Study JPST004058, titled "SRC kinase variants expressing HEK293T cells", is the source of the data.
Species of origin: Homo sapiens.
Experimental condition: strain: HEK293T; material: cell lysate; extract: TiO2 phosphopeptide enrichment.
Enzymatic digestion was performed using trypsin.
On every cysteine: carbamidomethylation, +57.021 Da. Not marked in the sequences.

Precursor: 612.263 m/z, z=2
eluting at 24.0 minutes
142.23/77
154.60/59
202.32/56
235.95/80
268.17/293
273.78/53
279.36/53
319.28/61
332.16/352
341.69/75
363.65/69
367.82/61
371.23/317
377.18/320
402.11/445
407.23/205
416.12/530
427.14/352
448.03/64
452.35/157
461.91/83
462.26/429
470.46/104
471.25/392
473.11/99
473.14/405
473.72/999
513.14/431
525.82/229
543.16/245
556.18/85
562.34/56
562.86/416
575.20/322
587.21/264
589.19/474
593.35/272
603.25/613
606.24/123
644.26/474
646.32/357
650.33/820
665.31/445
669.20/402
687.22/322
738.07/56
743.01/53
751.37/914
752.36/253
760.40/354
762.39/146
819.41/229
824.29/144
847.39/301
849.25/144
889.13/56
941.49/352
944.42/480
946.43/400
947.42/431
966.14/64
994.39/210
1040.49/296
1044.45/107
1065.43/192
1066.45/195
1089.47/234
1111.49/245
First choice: ASAY[+79.9663]TGMLSSR (99%)
Cleavages seen: 5 of 10
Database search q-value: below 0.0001
Protein: InaD-like protein (PATJ, Q8NI35)
Neutral mass: 1222.511 Da
Order taken from the database: A1-S2, G6-M7, L8-R11
Fragment matches:
ion	m/z
y4	462.26
y6	650.33
y7	751.37
y8	994.39
y9	1065.43
b4	473.14
y3-NH3	332.16
b5-H2O	556.18
p-H2O++	603.25